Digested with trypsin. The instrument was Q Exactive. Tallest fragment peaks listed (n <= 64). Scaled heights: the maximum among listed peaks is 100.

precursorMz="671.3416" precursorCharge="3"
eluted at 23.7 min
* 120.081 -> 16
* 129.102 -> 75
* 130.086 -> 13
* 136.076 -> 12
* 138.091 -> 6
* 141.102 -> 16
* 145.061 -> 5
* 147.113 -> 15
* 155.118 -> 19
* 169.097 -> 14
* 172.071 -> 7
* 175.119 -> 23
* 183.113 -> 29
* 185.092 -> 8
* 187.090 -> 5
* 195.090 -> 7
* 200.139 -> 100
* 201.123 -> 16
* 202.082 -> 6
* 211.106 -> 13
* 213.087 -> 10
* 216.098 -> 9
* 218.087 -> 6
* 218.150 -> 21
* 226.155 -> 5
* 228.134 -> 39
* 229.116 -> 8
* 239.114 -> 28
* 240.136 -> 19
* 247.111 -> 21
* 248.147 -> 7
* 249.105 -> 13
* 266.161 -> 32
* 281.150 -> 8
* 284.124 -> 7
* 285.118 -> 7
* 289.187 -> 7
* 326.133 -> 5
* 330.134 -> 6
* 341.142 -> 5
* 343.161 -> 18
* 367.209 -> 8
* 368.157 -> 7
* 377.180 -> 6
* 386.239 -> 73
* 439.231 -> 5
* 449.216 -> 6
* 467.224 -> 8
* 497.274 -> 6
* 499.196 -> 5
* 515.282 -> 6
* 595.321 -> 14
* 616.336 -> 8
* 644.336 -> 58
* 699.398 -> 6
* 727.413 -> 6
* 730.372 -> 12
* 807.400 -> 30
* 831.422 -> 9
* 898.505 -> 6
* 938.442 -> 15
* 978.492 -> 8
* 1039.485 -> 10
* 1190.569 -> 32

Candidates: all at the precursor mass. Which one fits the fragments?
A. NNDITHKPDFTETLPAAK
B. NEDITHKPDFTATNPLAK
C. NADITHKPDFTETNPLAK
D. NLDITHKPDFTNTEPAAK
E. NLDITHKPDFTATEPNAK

D.

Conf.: 0.99
Fragment assignments:
- 147.113: y1
- 218.150: y2
- 289.187: y3
- 386.239: y4
- 515.282: y5
- 616.336: y6
- 730.372: y7
- 831.422: y8
- 978.492: y9
- 1190.569: y11
- 228.134: b2
- 343.161: b3
- 129.102: y1-H2O
- 130.086: y1-NH3
- 201.123: y2-NH3
- 497.274: y5-H2O
- 211.106: b2-NH3
- 326.133: b3-NH3
- 200.139: a2
- 141.102: internal PA-CO
- 169.097: internal PA
- 185.092: internal PD-CO
- 213.087: internal PD
- 216.098: internal TN
- 226.155: internal KP
- 239.114: internal TH
- 240.136: internal PAA
- 266.161: internal HK
- 367.209: internal THK
- 467.224: internal DITH
- 120.081: imm F